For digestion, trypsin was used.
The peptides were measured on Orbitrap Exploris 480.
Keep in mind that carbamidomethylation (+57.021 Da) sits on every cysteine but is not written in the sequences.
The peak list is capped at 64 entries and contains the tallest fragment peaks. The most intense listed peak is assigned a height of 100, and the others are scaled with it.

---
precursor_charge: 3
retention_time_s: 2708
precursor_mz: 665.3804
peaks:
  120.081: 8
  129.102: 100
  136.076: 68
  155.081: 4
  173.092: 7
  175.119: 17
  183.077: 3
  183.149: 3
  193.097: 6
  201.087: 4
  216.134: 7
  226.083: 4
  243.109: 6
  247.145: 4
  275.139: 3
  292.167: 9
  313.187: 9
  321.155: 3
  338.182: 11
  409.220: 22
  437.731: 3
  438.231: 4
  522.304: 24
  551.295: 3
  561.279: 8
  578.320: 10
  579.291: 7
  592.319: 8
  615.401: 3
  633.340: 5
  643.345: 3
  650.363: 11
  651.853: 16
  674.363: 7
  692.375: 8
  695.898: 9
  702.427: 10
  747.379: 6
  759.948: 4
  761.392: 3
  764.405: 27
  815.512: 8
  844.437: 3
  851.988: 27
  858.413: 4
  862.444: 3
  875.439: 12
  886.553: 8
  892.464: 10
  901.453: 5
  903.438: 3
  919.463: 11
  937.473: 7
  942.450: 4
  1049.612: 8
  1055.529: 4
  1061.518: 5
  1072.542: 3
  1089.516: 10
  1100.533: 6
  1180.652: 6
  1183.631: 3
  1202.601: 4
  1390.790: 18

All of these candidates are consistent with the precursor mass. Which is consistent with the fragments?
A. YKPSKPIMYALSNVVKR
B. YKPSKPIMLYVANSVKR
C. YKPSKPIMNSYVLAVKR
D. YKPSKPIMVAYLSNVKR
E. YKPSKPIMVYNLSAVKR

A
Number of matched b and y ions: 12 for A, 8 for B, 8 for C, 8 for D and 8 for E.

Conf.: very high, 99%
Fragment matches: imm(Y) 136.076; y1 175.119; b2-NH3 275.139; b2 292.167; int. KPS 313.187; y5 615.401; y12++ 695.898; y6 702.427; y13++ 759.948; y7 815.512; y15++ 851.988; y8 886.553; y9 1049.612; y10 1180.652; y12 1390.790